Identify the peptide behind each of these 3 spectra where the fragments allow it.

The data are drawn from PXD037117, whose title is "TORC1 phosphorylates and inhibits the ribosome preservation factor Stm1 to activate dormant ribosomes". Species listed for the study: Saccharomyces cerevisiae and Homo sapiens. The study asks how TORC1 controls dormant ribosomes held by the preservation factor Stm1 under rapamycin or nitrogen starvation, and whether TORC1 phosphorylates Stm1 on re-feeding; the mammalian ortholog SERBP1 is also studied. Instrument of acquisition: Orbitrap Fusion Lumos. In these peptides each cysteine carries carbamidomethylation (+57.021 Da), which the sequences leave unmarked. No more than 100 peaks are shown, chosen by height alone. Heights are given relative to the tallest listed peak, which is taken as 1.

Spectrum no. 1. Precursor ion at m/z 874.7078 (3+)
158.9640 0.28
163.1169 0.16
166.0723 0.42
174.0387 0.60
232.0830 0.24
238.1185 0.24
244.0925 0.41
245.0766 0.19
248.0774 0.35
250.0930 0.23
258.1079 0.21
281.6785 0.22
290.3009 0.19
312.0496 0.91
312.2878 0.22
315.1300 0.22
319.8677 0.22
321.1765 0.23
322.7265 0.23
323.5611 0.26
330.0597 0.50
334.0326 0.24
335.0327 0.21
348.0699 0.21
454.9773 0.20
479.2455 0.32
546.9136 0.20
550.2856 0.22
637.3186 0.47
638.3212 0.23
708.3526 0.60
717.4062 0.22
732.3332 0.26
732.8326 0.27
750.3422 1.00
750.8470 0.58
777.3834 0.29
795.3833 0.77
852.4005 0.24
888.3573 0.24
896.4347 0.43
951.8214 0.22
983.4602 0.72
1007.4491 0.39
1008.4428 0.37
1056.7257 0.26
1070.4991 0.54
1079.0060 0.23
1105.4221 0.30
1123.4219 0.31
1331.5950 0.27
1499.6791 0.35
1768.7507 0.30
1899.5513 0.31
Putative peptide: NEAQESS[+79.9663]PSLPASSSSSTSASASASSK (confidence 70%); else NEAQES[+79.9663]SPSLPASSSSSTSASASASSK (confidence 25%)
Too few site-determining ions to place the modification firmly.
Annotated peaks for the leading candidate: y17++ 750.3422, y9 795.3833, y11 983.4602, y8 708.3526, y17++ iso1 750.8470, y12 1070.4991, y7 637.3186, y10 896.4347, b2 244.0925, y17 1499.6791, y5 479.2455, b10 1123.4219, b10-H2O 1105.4221, y9-H2O 777.3834, y15 1331.5950, y3 321.1765, y7 iso1 638.3212, b3 315.1300, y6 550.2856, internal-QE 258.1079

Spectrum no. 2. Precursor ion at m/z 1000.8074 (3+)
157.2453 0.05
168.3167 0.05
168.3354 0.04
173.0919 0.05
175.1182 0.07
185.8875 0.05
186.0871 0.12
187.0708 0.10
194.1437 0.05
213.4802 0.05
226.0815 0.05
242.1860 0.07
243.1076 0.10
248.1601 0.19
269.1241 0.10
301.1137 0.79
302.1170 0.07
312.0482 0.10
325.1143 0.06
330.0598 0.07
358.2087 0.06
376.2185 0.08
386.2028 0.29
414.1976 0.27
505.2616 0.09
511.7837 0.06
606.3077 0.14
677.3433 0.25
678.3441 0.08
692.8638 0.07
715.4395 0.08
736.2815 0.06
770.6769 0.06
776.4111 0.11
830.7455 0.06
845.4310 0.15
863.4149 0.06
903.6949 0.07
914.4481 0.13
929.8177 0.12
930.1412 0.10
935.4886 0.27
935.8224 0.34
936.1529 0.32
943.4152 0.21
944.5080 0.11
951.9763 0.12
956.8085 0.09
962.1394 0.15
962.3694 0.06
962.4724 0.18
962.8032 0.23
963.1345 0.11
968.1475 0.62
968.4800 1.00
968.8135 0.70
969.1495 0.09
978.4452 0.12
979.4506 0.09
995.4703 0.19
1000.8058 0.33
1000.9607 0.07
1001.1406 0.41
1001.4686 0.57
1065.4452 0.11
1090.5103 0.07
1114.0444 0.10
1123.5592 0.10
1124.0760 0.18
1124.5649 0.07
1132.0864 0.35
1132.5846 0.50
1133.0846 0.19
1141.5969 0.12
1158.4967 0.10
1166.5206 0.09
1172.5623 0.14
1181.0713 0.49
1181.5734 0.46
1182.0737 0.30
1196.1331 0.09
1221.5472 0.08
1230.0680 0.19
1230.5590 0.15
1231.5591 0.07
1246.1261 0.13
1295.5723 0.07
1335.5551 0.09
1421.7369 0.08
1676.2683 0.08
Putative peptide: DANIKPVVNAAVNDNQS[+79.9663]KVS[+79.9663]VATEQTK (confidence 99%)
Residues whose order the peaks leave open: P6-A10, A11-D14, N15-V19, T26-K27
Annotated peaks: precursor-H3PO4+++ iso1 968.4800, b3 301.1137, precursor-H3PO4+++ iso2 968.8135, precursor-H3PO4+++ 968.1475, precursor+++ iso2 1001.4686, y22-H3PO4++ 1181.0713, y22-H3PO4++ iso1 1181.5734, precursor+++ iso1 1001.1406, precursor+++ 1000.8058, y22-H3PO4++ iso2 1182.0737, a4 386.2028, b4 414.1976, y6 677.3433, y26+++ iso1 962.8032, y8 943.4152, y2 248.1601, y22++ 1230.0680, y26+++ 962.4724, y8-H3PO4 845.4310, y22++ iso1 1230.5590, y5 606.3077, internal-AN 186.0871, y7 776.4111, y26+++ iso2 963.1345, y9-H3PO4 944.5080, internal-NQ 243.1076, b2 187.0708, precursor-H3PO4+++ iso3 969.1495, y4 505.2616, y3 376.2185, b14 1421.7369, y22-NH3++ 1221.5472, y6 iso1 678.3441, b3 iso1 302.1170, internal-IK 242.1860, b10++ 511.7837, y3-H2O 358.2087, internal-AT 173.0919

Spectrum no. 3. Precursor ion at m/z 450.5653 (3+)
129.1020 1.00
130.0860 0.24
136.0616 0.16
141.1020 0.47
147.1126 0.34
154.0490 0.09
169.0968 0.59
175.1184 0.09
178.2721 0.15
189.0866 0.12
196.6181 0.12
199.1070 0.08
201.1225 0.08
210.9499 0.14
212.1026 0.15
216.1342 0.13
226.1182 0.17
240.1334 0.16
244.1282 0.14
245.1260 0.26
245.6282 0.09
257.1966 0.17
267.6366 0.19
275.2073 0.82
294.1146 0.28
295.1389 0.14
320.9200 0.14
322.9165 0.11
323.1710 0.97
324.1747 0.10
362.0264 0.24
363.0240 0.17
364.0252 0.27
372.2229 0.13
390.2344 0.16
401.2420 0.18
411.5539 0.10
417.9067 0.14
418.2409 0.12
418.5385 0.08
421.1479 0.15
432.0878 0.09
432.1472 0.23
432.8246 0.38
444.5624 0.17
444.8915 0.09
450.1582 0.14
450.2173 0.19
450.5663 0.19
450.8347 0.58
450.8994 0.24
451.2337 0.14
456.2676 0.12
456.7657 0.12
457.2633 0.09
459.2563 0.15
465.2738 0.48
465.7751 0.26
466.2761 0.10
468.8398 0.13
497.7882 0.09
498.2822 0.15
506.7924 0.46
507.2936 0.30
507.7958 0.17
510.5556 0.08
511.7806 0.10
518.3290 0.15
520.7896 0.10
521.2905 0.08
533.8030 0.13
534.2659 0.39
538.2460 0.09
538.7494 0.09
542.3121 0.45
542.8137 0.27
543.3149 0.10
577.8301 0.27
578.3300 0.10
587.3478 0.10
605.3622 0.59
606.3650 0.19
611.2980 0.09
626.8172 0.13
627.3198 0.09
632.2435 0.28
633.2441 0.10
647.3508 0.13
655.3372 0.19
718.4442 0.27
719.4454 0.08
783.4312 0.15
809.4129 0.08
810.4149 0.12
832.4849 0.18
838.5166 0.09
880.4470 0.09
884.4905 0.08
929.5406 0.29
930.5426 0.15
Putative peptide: PAAT[+79.9663]PNLSKDKK (confidence 99%)
Residues whose order the peaks leave open: none
Annotated peaks: y1-H2O 129.1020, b4-H3PO4 323.1710, y2 275.2073, b2 169.0968, y5 605.3622, y8++ 465.2738, a2 141.1020, y9-H3PO4++ 506.7924, y10-H3PO4++ 542.3121, b6-H3PO4 534.2659, y1 147.1126, y9-H3PO4++ iso1 507.2936, y8 929.5406, b6 632.2435, y6 718.4442, y11-H3PO4++ 577.8301, y10-H3PO4++ iso1 542.8137, y8++ iso1 465.7751, precursor+++ iso1 450.8994, y1-NH3 130.0860, y5 iso1 606.3650, precursor+++ 450.5663, internal-PNLSKD 655.3372, y7 832.4849, precursor-H2O+++ 444.5624, y2-H2O 257.1966, y9-H3PO4++ iso2 507.7958, b3 240.1334, y3 390.2344, internal-PN 212.1026, y4 518.3290, internal-SKDK 459.2563, b4 421.1479, y8 iso1 930.5426, precursor-H3PO4+++ 417.9067, internal-KD 244.1282, precursor+++ iso2 451.2337, y3-H2O 372.2229, b7-H3PO4 647.3508, y11++ 626.8172, internal-SK 216.1342, y8-NH3++ 456.7657, y8-H2O++ 456.2676, precursor-H3PO4+++ iso1 418.2409, y5-H2O 587.3478, b4-H3PO4 iso1 324.1747, y10-H3PO4++ iso2 543.3149, y8++ iso2 466.2761, b6 iso1 633.2441, y11-H3PO4++ iso1 578.3300, y8-NH3++ iso1 457.2633, precursor-H2O+++ iso1 444.8915, b10++ iso1 538.7494, y11++ iso1 627.3198, b10++ 538.2460, internal-LS 201.1225, y6 iso1 719.4454